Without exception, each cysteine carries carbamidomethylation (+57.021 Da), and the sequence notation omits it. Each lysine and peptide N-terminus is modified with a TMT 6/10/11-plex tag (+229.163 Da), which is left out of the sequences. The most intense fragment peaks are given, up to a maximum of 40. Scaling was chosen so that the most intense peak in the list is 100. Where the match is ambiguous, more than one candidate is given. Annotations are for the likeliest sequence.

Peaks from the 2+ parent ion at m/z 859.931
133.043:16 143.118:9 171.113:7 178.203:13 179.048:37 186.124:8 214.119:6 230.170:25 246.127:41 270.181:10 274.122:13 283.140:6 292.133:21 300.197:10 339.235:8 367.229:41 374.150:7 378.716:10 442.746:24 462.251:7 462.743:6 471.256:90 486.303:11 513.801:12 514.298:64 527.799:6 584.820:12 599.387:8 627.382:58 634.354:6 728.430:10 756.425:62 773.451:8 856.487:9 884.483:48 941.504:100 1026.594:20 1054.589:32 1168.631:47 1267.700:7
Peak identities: 179.05: y1; 292.13: y2; 367.23: b1; 514.30: b2; 627.38: b3; 756.43: b4; 884.48: b5; 941.50: b6; 471.26: b6^2; 1054.59: b7; 527.80: b7^2; 1168.63: b8; 584.82: b8^2; 1267.70: b9; 634.35: b9^2; 274.12: y2-H2O; 462.25: b6-H2O^2; 462.74: b6-NH3^2; 339.24: a1; 486.30: a2; 599.39: a3; 728.43: a4; 856.49: a5; 1026.59: a7; 143.12: internal GI-CO; 171.11: internal GI; 186.12: internal NV-CO; 214.12: internal NV; 374.15: internal NVC; 133.04: immonium C(cam); 230.17: tag ion
Best candidate: HFIEQGINVCLC
P(correct): 99%
Modified residues: only the fixed ones
Monoisotopic mass: 1717.8483 Da
Intensity explained: 86%
Cleavages seen: 11 of 11
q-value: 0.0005
Protein: Aspartate aminotransferase, mitochondrial (Got2, P05202)
Location: 263-274
Protein's organism: Mus musculus
Peptide ends: one end was not made by the enzyme
Residues whose order the peaks leave open: none

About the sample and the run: The sample was taken from Mus musculus. Sample conditions: run type: fraction series; material: liver; genotype: Hlcs floxed; time: 24 h fasted; tmt mix: eGFP-injected control and iCre-injected Hlcs liver knockout; fraction: 6. Digested with trypsin. Peptides were fragmented with HCD and the spectra were recorded on Orbitrap Fusion Lumos.